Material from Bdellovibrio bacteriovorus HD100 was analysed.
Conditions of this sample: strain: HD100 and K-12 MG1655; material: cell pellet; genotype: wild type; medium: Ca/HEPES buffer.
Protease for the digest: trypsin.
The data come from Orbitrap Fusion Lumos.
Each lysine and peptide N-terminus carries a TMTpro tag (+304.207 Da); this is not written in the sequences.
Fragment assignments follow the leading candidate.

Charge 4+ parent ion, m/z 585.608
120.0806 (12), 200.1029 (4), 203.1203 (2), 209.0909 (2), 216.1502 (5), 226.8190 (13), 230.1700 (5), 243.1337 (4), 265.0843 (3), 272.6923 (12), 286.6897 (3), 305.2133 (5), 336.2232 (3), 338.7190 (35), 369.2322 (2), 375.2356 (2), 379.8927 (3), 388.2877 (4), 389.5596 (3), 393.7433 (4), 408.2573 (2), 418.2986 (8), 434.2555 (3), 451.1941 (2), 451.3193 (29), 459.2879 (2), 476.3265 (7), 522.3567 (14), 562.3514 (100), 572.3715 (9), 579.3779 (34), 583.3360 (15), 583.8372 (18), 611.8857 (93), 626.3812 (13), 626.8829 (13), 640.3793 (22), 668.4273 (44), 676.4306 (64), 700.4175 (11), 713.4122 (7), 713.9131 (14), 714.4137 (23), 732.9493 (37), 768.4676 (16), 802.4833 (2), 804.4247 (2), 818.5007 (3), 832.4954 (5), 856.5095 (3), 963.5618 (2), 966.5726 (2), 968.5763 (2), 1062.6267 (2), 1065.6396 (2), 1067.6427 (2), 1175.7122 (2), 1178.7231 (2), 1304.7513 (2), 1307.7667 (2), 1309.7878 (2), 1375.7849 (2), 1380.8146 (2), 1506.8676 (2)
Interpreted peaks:
y1 +K 451.3193
y2 +A 522.3567
y3 +G 579.3779
y4 +P 676.4306
y4++ 338.7190
b1 +L 418.2986
b3++ +TK 476.3265
b5++ +GD 562.3514
b6++ +V 611.8857
b7++ +L 668.4273
b8++ +E 732.9493
b9++ +A 768.4676
b10++ +Q 832.4954
int AQ 200.1029
int LE 243.1337
whole tag 305.2133
Best candidate: LTKGDVLEAQPGAK
Confidence in the match: 0.90
Modified residues: only the fixed ones | Calculated mass: 2338.4042 Da | Matched intensity: 65% | Bond coverage: 11 of 13 | Observed mass: 2338.403 Da